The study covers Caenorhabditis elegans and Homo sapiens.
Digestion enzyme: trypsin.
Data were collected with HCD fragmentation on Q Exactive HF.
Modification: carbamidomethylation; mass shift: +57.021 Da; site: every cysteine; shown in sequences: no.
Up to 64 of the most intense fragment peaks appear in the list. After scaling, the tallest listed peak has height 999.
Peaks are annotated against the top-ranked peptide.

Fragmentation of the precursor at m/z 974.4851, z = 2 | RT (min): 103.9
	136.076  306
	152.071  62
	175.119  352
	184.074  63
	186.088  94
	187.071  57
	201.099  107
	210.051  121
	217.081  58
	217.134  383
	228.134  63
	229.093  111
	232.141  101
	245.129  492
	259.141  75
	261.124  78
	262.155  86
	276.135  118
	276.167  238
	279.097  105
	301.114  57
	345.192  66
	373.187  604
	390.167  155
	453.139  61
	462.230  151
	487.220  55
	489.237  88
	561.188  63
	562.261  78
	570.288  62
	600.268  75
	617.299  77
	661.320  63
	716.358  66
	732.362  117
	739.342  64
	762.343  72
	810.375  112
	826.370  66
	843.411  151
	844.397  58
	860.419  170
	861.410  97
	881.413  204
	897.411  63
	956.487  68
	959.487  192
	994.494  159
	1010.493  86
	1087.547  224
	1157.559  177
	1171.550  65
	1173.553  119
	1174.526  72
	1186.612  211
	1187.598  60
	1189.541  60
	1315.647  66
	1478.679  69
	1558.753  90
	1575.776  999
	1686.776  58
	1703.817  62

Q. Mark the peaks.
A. 175.119 y1, 232.141 y2, 562.261 y5, 661.320 y6, 732.362 y7, 860.419 y8, 959.487 y9, 1087.547 y10, 1186.612 y11, 1315.647 y12, 1575.776 y14, 1703.817 y15, 245.129 b2, 373.187 b3, 762.343 b6, 861.410 b7, 1558.753 y14-NH3, 1686.776 y15-NH3, 843.411 b7-H2O, 844.397 b7-NH3, 217.134 a2, 345.192 a3, 187.071 int(EG), 217.081 int(SE), 228.134 int(VQ), 261.124 int(PY), 276.135 int(FQ), 390.167 int(PYE), 716.358 int(PYEVQV), 136.076 immonium Y

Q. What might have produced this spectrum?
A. PFQPYEVQVQAVNSEGR, probability 99%

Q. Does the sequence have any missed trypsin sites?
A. None.

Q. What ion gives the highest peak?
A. The peak at m/z 1575.776 belongs to y14, i.e. the last 14 residues (PYEVQVQAVNSEGR), charge 1+.